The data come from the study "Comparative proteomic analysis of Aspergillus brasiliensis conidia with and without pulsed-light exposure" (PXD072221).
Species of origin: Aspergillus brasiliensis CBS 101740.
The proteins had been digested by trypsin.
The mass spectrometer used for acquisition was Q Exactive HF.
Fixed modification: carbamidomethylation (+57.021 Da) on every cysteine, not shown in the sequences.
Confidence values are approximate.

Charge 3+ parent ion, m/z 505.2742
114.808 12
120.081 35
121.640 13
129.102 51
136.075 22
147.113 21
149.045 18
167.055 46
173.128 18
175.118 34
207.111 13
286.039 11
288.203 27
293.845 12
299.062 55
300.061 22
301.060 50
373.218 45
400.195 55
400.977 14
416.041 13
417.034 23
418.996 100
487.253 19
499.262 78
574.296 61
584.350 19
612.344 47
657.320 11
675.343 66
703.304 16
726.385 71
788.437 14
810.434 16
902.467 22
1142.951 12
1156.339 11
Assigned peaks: {"y1": 175.118, "y3": 373.218, "y4": 487.253, "y5": 574.296, "y6": 675.343, "y7": 788.437, "y8": 902.467, "b4": 400.195, "b5": 499.262, "b6": 612.344, "b7": 726.385, "y6-H2O": 657.320, "a6": 584.350}
Match: RAGDVLNLTSNPTR
Estimated probability: 99%
Competing matches: -
Mods: none; Calculated monoisotopic mass: 1512.8009 Da; Backbone bonds with an ion: 9 of 13; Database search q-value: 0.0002; From protein: UDP-glucose 4-epimerase (ASPBRDRAFT_190464, A0A1L9UZN8); Organism: Aspergillus brasiliensis; Order not fixed by the main ion series: R1-D4, P12-T13